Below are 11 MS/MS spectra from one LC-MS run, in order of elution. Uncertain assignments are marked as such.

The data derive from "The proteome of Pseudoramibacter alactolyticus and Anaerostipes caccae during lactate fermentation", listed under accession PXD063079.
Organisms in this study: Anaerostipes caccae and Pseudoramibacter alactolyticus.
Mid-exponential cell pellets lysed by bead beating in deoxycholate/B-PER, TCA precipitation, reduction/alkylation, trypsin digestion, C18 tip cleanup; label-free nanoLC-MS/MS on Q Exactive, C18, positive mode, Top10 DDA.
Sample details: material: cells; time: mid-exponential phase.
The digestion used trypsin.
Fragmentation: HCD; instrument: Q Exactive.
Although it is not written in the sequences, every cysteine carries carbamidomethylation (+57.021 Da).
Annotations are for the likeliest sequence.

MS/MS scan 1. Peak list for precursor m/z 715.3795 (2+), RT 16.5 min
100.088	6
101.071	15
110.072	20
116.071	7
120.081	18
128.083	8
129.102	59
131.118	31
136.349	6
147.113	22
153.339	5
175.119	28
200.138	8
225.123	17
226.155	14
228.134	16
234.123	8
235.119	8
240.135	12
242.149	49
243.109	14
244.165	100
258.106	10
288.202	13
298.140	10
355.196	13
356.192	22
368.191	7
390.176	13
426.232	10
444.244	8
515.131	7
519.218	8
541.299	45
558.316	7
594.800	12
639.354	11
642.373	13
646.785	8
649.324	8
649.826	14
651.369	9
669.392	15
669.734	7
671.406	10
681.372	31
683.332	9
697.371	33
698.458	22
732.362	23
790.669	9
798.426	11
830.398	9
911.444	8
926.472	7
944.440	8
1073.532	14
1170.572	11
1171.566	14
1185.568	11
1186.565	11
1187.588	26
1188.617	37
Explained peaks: 244.17 is y2, 129.10 is y1-H2O, 242.15 is b2, 541.30 is y5, 356.19 is b3, 147.11 is y1, 120.08 is immonium F, 225.12 is b2-NH3, 101.07 is immonium Q, 669.39 is y6, 226.16 is y2-H2O, 1171.57 is y10-NH3 M+1, 649.83 is y11-NH3(2+), 355.20 is y3-H2O, 390.18 is int QNF, 1170.57 is y10-NH3, 798.43 is y7, 298.14 is int PAE, 426.23 is y4-H2O, 519.22 is int NFQE, 649.32 is y11-H2O(2+), 444.24 is y4
Proposed sequence: IQNFQEKPAEPK selected as M+1
Conf.: confident
Not ruled out: none
Intensity explained: 47%
Residues the ladder does not order: I1-Q2, F4-Q5, A9-E10

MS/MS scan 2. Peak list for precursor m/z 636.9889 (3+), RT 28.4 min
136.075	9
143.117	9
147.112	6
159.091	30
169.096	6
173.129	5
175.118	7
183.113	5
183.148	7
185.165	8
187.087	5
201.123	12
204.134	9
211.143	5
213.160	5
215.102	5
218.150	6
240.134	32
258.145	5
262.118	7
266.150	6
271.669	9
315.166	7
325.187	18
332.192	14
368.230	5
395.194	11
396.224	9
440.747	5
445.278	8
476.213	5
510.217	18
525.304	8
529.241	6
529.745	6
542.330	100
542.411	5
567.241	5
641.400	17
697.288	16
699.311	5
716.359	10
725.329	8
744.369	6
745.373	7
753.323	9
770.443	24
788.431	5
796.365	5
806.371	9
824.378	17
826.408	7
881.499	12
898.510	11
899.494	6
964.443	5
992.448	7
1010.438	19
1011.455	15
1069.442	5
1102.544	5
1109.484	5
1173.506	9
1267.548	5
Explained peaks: 542.33 is y5, 240.13 is b2-H2O, 159.09 is immonium W, 770.44 is y7, 1010.44 is b9, 325.19 is int PLN, 510.22 is int PPAED, 641.40 is y6, 824.38 is b8, 332.19 is y3, 201.12 is y2-NH3, 898.51 is y8, 395.19 is int PPAE, 396.22 is int PLNA, 271.67 is y5(2+), 806.37 is b8-H2O, 525.30 is y5-NH3, 445.28 is y4, 992.45 is b9-H2O, 315.17 is y3-NH3, 183.15 is int PL-CO, 169.10 is b3-H2O(2+), 147.11 is y1, 266.15 is int PPA, 218.15 is y2, 258.15 is b2, 1267.55 is b11, 211.14 is int PL, 440.75 is y8-H2O(2+), 567.24 is int PPAEDG
Proposed sequence: EKPPAEDGWQEVPLNAK selected as M+1
Conf.: confident
Not ruled out: none
Intensity explained: 64%
Residues the ladder does not order: E1-K2, P3-G8

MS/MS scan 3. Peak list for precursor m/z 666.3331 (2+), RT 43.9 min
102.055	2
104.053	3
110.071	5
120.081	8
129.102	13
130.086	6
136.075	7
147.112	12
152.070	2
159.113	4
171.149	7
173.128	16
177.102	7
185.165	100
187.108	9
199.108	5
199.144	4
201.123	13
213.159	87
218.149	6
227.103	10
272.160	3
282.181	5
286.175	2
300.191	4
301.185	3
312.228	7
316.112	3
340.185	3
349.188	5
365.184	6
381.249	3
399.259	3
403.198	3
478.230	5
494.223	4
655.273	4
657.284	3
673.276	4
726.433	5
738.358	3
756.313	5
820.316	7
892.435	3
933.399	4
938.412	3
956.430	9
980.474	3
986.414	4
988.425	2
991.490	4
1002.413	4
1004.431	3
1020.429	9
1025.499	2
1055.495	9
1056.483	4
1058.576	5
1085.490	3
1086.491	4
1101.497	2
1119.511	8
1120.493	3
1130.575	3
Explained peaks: 185.17 is a2, 213.16 is b2, 129.10 is y1-H2O, 201.12 is y2-NH3, 147.11 is y1, 1020.43 is y8, 956.43 is y8-CH4SO, 187.11 is int VS, 1119.51 is y9, 171.15 is int VV-CO, 136.08 is immonium Y, 312.23 is b3, 820.32 is y6, 130.09 is y1-NH3, 365.18 is y3, 218.15 is y2, 282.18 is int VSL-H2O, 933.40 is y7, 1002.41 is y8-H2O, 199.14 is int VV, 159.11 is int VS-CO, 300.19 is int VSL, 494.22 is y4, 301.19 is y3-CH4SO, 381.25 is b4-H2O, 104.05 is immonium M, 399.26 is b4, 657.28 is y5, 286.18 is int VVS, 1101.50 is y9-H2O, 102.06 is immonium E
Proposed sequence: IVVSLM[+31.9898]YEM[+15.9949]AK
Conf.: fairly confident
Not ruled out: none
Precursor error: +0.3 ppm
Intensity explained: 71%
Residues the ladder does not order: I1-V2

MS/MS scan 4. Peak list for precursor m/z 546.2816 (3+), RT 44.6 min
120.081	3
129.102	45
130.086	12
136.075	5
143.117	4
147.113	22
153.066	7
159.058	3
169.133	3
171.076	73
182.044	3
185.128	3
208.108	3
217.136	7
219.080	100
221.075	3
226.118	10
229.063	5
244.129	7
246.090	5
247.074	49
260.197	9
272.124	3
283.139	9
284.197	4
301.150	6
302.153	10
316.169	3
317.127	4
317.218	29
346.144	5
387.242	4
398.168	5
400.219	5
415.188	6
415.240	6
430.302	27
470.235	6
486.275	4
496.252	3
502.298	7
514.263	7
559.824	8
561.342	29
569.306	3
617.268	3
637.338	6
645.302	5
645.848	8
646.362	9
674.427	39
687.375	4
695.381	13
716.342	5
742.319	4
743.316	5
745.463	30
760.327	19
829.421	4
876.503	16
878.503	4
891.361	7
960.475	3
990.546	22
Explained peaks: 219.08 is a2, 247.07 is b2, 129.10 is y1-H2O, 674.43 is y6, 745.46 is y7, 561.34 is y5, 317.22 is y3, 430.30 is y4, 147.11 is y1, 990.55 is y9, 760.33 is b7, 876.50 is y8, 695.38 is y13(2+), 130.09 is y1-NH3, 302.15 is int MLG, 260.20 is y2, 645.85 is y12(2+), 559.82 is y10(2+), 891.36 is b8, 244.13 is int DK, 637.34 is y12-NH3(2+), 301.15 is int GDK, 400.22 is int VGDK, 229.06 is b2-H2O, 246.09 is int NM, 743.32 is b7-H2O M+1, 346.14 is b3, 742.32 is b7-H2O, 317.13 is int NMA, 284.20 is int LGI, 316.17 is int MAL, 185.13 is int AL, 272.12 is int VGD
Proposed sequence: DMVGDKNMALMLGIK selected as M+1
Conf.: confident
Not ruled out: none
Intensity explained: 71%
Residues the ladder does not order: D1-M2, G4-D5

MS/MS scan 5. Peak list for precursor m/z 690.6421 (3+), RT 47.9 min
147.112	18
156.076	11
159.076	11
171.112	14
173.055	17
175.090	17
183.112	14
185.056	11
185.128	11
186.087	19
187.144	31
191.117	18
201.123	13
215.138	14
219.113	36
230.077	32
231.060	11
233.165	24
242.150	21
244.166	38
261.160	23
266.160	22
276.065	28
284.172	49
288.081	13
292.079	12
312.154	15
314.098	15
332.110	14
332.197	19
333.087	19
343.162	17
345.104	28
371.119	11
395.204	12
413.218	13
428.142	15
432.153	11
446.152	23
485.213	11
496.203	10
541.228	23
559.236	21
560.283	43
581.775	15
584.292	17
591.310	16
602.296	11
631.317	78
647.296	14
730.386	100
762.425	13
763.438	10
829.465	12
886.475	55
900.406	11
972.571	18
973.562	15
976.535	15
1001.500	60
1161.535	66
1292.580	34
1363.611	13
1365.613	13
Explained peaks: 730.39 is y6, 631.32 is y5, 1161.54 is y10, 1001.50 is y9, 886.48 is y8, 284.17 is y2, 560.28 is y4, 219.11 is int FA, 1292.58 is y11, 230.08 is b3, 187.14 is int TL-CO, 276.07 is int CD, 345.10 is b4, 233.17 is int LF-CO, 541.23 is b6-H2O, 261.16 is int LF, 446.15 is b5, 266.16 is y2-H2O, 559.24 is b6, 333.09 is int CDG, 332.20 is int LFA, 147.11 is y1, 191.12 is int FA-CO, 173.06 is int GD, 428.14 is b5-H2O, 314.10 is int DDT-H2O, 215.14 is int TL, 171.11 is int VA, 332.11 is int DDT, 1363.61 is y12, 413.22 is y3, 288.08 is int GDD, 292.08 is int MC, 395.20 is y3-H2O, 829.47 is y7, 485.21 is int AFEH, 432.15 is int CDGV, 231.06 is int DD
Proposed sequence: GGDDTLFAMCDGVVAFEHK selected as M+1
Conf.: confident
Not ruled out: none
Intensity explained: 73%
Residues the ladder does not order: G1-D3

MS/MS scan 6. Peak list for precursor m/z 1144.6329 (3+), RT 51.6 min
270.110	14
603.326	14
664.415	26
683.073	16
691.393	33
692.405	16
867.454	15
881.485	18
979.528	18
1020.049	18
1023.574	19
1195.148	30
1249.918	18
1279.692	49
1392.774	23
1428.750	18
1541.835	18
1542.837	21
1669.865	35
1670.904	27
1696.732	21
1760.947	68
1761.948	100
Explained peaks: 1761.95 is y17 M+1, 1760.95 is y17, 1279.69 is y12, 691.39 is b5, 664.42 is y6, 1392.77 is y13, 1542.84 is b14 M+1, 1541.84 is b14, 1428.75 is b13, 603.33 is y11-NH3(2+)
Proposed sequence: KWTFKPAANVGDILQPGDVIGTVQETPAVLHK selected as M+2
Conf.: tentative
Not ruled out: none

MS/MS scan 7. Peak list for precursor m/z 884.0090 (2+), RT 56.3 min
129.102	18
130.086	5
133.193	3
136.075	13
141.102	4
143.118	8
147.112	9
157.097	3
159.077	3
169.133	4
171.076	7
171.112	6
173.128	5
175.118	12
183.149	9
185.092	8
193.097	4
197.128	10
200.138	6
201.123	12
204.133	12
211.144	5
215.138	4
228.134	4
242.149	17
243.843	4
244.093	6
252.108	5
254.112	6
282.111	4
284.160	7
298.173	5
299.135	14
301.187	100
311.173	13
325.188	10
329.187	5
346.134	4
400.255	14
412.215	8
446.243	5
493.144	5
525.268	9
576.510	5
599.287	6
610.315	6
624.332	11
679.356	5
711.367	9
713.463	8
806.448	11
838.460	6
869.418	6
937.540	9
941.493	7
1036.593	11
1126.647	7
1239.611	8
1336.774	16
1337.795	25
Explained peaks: 301.19 is y3, 129.10 is y1-H2O, 242.15 is b3, 1336.77 is y13, 400.26 is y4, 311.17 is b4-H2O, 204.13 is y2, 624.33 is int PINEAV, 325.19 is int PIN, 147.11 is y1, 525.27 is int PINEA, 412.22 is b5-H2O, 713.46 is y7, 1126.65 is y11, 284.16 is y3-NH3, 329.19 is b4, 130.09 is y1-NH3
Proposed sequence: GALSTPINEAVSIIVPGK selected as M+1
Conf.: confident
Not ruled out: none
Intensity explained: 47%
Residues the ladder does not order: G1-L3, P6-I7, N8-V11, S12-I14

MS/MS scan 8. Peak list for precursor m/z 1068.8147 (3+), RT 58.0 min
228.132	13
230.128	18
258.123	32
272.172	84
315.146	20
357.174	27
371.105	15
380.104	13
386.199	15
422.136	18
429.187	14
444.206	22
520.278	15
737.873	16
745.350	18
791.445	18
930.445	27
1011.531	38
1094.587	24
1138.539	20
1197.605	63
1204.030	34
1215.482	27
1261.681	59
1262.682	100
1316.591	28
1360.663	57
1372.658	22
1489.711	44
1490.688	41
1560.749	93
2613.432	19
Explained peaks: 1560.75 is y13, 1197.61 is y10, 1360.66 is y11, 1489.71 is y12, 1011.53 is y8, 258.12 is b2, 1316.59 is y23(2+), 357.17 is int NLE, 930.45 is y16(2+), 444.21 is b3, 315.15 is int WQ, 230.13 is a2, 745.35 is y12(2+), 791.45 is y6, 429.19 is int WQN, 228.13 is int NL
Proposed sequence: WAWQNLEDGEDEAVAEYGEGYKNFLNR selected as M+1
Conf.: leaning
Not ruled out: WAWQ[+0.9840]NLEDGEDEAVAEYGEGYKNFLNR - doubtful

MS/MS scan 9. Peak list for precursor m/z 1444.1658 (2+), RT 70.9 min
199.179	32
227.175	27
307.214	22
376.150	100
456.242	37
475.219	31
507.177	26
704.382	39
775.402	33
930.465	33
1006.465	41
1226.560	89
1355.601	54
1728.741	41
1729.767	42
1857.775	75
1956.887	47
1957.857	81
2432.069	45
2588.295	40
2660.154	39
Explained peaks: 376.15 is int DPY, 1226.56 is y11, 1355.60 is y12, 1956.89 is y17, 1006.47 is y9, 1728.74 is y15, 704.38 is y6, 2660.15 is y23, 456.24 is b4, 775.40 is y7, 930.47 is b8, 199.18 is a2, 475.22 is int PYDV, 227.18 is b2
Proposed sequence: LINDPYDVVEEMLEGYCAAHASYVK selected as M+1
Conf.: fairly confident
Not ruled out: none
Intensity explained: 66%
Residues the ladder does not order: N3-D4, P5-V8, V9-E10, E11-L13, G15-Y16, C17-A18, H20-K25

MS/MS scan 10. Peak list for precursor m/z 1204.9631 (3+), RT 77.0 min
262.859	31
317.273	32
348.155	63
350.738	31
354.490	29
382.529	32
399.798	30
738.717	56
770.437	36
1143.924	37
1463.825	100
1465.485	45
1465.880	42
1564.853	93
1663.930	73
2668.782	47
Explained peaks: 1463.83 is y12, 1564.85 is y13, 1663.93 is y14, 348.16 is b3
Proposed sequence: EFAIVNVGDLNAFDENTVVTPELLLEYGFVRK selected as M+1
Conf.: tentative
Not ruled out: none

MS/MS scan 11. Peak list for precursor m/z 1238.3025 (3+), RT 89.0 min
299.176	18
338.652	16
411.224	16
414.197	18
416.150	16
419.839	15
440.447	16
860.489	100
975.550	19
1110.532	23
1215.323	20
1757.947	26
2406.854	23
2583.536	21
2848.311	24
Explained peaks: 860.49 is y7, 1757.95 is y15, 1110.53 is b11, 414.20 is b5
Proposed sequence: EAAAALDEPIEPITLYQEAQ[+0.9840]EIQDVLPIENFLK selected as M+1
Conf.: doubtful
Not ruled out: EAAAALDEPIEPITLYQEAQEIQ[+0.9840]DVLPIENFLK selected as M+1 - doubtful; EAAAALDEPIEPITLYQ[+0.9840]EAQEIQDVLPIENFLK selected as M+1 - doubtful; EAAAALDEPIEPITLYQEAQEIQDVLPIENFLK selected as M+2 - doubtful